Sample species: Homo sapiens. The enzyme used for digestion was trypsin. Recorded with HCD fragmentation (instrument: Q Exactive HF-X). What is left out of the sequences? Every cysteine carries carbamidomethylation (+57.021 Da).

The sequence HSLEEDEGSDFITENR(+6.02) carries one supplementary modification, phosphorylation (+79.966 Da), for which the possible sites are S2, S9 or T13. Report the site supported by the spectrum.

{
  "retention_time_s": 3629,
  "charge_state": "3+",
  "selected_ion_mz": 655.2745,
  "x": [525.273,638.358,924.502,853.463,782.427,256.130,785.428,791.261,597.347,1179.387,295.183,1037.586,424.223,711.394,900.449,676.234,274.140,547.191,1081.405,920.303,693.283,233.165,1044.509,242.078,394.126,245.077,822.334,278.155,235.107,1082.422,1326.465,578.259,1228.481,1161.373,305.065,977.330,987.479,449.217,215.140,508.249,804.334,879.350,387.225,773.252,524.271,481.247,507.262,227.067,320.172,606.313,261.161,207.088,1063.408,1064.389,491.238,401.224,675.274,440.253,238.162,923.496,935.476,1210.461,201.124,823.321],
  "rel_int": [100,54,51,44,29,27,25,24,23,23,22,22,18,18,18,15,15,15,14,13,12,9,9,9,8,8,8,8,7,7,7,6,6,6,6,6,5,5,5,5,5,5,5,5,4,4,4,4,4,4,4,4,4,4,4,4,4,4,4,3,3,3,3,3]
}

S2 is the site: HS(+79.97)LEEDEGSDFITENR(+6.02). With the modification on S2 there is a fit to b4+ at 547.191, b5+ at 676.234 and b6+ at 791.261; with it on S9 there is not. The modification must be on S2, not on T13, to fit y4+ at 525.273, y5+ at 638.358 and y6+ at 785.428.

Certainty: 99%
Peak labels: b2-H3PO4+ at 207.088, int. IT at 215.140, int. ED-H2O at 227.067, int. FI-CO at 233.165, int. ED at 245.077, int. FI at 261.161, y2-NH3+ at 278.155, y2+ at 295.183, b2+ at 305.065, b3-H3PO4+ at 320.172, y3+ at 424.223, b4-H3PO4+ at 449.217, y4-H2O+ at 507.262, y4-NH3+ at 508.249, y4+ at 525.273, b4+ at 547.191, b5-H3PO4+ at 578.259, y5+ at 638.358, b5+ at 676.234, b6-H3PO4+ at 693.283, b6-H2O+ at 773.252, y6+ at 785.428, b6+ at 791.261, b7-H3PO4+ at 822.334, b8-H3PO4+ at 879.350, y7+ at 900.449, b7+ at 920.303, b8+ at 977.330, y8+ at 987.479, y9+ at 1044.509, b10-H3PO4+ at 1081.405, b10-H2O+ at 1161.373, b10+ at 1179.387, b11-H3PO4+ at 1228.481, b11+ at 1326.465